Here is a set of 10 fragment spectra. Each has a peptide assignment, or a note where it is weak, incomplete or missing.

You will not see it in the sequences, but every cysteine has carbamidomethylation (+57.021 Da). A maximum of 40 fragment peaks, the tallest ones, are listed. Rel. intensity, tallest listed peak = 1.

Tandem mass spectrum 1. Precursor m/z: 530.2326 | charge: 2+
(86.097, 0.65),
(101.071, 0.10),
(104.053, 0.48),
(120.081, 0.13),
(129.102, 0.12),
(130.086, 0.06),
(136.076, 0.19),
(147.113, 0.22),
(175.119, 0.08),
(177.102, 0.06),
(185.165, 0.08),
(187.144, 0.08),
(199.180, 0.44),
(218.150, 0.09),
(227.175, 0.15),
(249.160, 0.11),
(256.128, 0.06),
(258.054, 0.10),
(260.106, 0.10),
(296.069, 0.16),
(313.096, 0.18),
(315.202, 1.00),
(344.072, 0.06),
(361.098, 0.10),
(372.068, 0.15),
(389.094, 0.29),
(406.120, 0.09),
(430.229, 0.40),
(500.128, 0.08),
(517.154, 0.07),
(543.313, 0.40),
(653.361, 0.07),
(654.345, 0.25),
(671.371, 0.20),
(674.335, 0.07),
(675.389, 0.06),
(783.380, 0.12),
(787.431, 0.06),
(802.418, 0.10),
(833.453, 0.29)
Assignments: none
Match: unassigned

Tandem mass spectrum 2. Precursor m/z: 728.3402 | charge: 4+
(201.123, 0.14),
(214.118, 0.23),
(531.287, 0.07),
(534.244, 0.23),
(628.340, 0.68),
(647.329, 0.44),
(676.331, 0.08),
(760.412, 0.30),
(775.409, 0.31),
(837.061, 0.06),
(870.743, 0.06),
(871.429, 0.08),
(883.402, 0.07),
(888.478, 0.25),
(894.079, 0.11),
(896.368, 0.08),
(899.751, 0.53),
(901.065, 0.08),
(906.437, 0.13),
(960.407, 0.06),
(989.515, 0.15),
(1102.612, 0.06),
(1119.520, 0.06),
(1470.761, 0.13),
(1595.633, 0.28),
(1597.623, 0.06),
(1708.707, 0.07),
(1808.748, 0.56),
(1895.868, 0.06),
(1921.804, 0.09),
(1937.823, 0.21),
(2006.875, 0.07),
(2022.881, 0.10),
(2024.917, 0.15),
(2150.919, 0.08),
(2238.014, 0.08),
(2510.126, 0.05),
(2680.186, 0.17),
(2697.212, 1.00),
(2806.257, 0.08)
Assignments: none
Match: not identified

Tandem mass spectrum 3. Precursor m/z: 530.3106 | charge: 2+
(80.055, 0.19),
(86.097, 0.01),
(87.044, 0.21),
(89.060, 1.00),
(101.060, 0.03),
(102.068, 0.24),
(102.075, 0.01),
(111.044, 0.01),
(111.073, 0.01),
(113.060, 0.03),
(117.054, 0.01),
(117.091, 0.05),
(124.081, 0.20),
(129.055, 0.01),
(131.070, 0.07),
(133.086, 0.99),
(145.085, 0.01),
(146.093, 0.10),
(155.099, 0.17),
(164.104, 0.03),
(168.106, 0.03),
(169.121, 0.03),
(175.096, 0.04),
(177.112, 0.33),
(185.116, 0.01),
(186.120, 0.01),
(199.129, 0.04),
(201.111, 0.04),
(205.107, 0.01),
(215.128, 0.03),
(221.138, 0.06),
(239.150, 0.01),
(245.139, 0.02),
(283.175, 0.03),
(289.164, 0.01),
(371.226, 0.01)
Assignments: none
Match: no confident match

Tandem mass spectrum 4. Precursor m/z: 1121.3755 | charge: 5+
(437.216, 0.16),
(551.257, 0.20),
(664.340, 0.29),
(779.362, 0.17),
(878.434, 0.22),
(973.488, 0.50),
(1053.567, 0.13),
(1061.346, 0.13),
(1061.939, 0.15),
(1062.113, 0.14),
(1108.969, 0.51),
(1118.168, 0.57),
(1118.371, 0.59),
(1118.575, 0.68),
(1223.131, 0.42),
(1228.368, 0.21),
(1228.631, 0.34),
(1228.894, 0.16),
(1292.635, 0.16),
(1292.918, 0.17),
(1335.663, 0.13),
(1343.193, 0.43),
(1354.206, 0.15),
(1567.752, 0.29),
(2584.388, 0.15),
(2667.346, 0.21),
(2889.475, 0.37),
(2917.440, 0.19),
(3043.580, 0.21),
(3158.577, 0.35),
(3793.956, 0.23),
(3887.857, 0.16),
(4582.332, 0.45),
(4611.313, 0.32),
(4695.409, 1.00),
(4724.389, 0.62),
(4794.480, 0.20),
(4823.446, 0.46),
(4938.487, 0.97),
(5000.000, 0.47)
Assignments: none
Match: no confident match

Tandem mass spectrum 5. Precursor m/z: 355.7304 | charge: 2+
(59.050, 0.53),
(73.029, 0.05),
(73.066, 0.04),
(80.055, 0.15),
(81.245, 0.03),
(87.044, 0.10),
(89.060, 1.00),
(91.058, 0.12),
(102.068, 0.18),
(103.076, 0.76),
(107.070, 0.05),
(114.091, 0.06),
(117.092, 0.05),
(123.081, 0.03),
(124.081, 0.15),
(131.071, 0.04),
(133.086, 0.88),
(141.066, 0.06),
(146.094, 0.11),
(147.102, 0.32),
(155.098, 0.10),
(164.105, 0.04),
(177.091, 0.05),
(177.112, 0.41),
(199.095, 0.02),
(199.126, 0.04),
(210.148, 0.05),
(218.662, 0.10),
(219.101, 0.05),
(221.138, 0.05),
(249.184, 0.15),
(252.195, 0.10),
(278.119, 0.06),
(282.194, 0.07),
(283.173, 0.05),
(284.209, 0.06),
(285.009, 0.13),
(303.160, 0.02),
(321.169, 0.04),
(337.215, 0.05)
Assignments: none
Match: none found

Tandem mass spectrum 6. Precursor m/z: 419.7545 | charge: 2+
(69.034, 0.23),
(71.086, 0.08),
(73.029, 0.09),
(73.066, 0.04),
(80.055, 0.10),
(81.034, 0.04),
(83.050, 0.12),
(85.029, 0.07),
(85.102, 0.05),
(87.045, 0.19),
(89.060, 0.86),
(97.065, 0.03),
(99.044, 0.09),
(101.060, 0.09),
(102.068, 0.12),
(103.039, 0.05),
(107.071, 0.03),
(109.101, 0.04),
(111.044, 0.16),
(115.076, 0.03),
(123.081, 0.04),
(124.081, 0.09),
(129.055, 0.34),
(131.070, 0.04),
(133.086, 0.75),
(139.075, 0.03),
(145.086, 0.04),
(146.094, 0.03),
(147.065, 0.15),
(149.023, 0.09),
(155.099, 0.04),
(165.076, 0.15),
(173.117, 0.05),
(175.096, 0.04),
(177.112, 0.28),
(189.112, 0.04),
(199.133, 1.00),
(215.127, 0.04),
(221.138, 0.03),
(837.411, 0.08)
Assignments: none
Match: no reliable match

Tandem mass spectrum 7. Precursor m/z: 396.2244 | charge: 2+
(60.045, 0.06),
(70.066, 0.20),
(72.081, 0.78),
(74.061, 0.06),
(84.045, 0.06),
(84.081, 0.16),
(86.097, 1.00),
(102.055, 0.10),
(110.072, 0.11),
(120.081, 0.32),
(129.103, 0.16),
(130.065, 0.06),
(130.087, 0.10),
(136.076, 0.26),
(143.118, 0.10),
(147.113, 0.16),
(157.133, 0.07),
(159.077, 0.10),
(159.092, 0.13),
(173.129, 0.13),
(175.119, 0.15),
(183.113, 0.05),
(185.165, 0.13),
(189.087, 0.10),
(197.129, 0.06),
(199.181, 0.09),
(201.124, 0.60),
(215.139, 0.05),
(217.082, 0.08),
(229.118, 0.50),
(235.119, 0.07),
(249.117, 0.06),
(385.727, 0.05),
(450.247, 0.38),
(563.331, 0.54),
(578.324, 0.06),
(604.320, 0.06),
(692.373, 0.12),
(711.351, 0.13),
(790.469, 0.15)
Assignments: 175.119 y1, 450.247 y4, 563.331 y5, 692.373 y6, 229.118 b2, 201.124 a2, 72.081 imm. V, 84.045 imm. E-H2O, 86.097 imm. L/I, 102.055 imm. E, 120.081 imm. F
Match: VEIGAFR
Match probability: 70%
Lower-ranked matches: another sequence or form (30%)

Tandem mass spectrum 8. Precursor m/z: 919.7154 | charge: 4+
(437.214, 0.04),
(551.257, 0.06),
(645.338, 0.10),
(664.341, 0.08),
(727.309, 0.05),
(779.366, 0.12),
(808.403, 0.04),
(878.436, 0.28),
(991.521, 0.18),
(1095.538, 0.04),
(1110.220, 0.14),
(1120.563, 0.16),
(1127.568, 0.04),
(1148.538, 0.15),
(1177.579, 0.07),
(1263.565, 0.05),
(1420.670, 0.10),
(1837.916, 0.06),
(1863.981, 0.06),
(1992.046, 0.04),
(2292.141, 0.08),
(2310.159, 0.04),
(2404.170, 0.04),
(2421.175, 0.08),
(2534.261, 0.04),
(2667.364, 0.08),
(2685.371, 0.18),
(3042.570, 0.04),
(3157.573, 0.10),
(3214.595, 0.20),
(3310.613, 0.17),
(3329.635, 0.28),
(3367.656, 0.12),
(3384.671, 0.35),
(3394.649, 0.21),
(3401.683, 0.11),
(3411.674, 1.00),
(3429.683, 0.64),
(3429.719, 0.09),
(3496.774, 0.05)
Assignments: none
Match: not identified

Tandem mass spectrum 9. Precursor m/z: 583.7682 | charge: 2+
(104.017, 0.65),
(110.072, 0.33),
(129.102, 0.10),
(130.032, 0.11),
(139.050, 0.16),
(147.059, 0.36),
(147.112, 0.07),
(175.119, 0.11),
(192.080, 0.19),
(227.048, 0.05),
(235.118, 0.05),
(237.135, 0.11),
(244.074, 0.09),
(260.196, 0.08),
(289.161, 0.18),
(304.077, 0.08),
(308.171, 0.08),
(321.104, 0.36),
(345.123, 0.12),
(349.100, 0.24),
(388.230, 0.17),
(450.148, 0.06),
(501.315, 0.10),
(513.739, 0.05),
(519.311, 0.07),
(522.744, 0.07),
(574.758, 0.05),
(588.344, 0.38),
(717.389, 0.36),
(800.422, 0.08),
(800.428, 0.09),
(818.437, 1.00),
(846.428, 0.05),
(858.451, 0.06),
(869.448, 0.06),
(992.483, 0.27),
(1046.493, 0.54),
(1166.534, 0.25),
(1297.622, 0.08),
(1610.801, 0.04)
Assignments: none
Match: no peptide assigned

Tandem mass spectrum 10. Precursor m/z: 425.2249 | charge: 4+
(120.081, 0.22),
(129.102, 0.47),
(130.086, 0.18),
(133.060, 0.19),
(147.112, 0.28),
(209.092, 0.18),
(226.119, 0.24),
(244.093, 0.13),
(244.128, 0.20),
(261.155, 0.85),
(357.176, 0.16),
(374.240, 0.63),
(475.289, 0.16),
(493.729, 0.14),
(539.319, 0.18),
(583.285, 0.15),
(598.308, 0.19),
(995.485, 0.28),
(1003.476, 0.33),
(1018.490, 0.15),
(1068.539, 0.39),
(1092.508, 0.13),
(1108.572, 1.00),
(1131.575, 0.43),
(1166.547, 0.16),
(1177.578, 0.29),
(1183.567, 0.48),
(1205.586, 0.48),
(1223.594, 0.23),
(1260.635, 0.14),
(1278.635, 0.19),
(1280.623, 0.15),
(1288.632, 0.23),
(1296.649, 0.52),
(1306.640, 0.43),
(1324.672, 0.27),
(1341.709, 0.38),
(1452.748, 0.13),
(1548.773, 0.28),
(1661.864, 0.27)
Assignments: none
Match: unidentified

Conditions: Origin (species): Arabidopsis thaliana. Proteins were proteolysed with trypsin. The experiment used Q Exactive HF as its mass spectrometer. Peaks come from MaxQuant's processed lists, in which most multiply charged fragments are given as 1+.